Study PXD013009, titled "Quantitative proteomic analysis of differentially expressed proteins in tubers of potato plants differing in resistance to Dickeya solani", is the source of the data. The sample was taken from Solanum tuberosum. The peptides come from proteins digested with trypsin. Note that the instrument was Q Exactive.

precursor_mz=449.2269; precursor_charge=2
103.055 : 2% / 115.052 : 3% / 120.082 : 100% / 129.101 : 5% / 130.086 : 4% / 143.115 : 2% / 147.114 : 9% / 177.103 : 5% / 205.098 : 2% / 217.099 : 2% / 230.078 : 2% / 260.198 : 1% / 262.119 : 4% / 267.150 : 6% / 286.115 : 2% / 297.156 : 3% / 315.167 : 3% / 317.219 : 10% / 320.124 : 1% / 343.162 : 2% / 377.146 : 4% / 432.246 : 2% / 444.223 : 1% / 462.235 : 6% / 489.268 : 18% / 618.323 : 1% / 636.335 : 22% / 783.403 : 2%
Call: GGFFGDGIK [very high, 99%]
Modified residues: none
Intensity explained: 88%
Backbone bonds with an ion: 7 of 8
Protein's organism: Solanum tuberosum
Precursor neutral mass: 896.439 Da
Fragment assignments:
- 115.052: b2
- 120.082: imm(F)
- 129.101: y1-H2O
- 130.086: y1-NH3
- 147.114: y1
- 177.103: int GF-CO
- 205.098: int GF
- 230.078: int GDG
- 260.198: y2
- 262.119: b3
- 317.219: y3
- 320.124: int FGD
- 343.162: int GDGI
- 377.146: int FGDG
- 432.246: y4
- 489.268: y5
- 618.323: y6-H2O
- 636.335: y6
- 783.403: y7